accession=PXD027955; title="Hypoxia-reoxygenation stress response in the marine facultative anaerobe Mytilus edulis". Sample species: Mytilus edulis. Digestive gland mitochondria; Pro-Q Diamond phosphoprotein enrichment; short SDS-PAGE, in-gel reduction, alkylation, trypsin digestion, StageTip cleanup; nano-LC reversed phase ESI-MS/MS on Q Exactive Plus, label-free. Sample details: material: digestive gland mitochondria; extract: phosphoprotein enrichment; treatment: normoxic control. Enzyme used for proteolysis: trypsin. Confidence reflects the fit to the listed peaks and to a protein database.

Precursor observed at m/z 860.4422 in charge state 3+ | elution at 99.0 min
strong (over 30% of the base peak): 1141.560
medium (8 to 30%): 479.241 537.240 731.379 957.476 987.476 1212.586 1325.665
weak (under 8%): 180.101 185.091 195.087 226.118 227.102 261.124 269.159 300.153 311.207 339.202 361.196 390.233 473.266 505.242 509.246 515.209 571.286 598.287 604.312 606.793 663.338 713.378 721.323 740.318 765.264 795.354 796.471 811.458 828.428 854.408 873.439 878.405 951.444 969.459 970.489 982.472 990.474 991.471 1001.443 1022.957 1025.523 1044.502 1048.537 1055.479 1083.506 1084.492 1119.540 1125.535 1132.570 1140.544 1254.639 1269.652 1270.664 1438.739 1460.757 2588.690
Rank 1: KVGTSPNSTDPAGLIPSPELQEWR, 90%
Error: +0.8 ppm
Matched intensity: 64%
Cleavages seen: 9 of 23
Organism: Mytilus edulis
Neutral mass: 2578.305 Da
Stretches of unproven order: K1-S5, P6-D10, P11-G13, P18-E19, L20-E22, W23-R24
Fragment matches: 1141.560 is y9, 987.476 is b10, 1212.586 is b13, 957.476 is y7, 1325.665 is b14, 479.241 is y7²⁺, 731.379 is y5, 1044.502 is y8, 1438.739 is b15, 361.196 is y2, 1254.639 is y10, 606.793 is b13²⁺, 226.118 is PAG internal, 227.102 is PE internal, 515.209 is PNSTD internal, 185.091 is SP internal, 571.286 is y9²⁺, 339.202 is PAGL internal, 663.338 is b14²⁺, 598.287 is b13-NH3²⁺, 713.378 is y5-H2O, 969.459 is b10-H2O, 473.266 is b5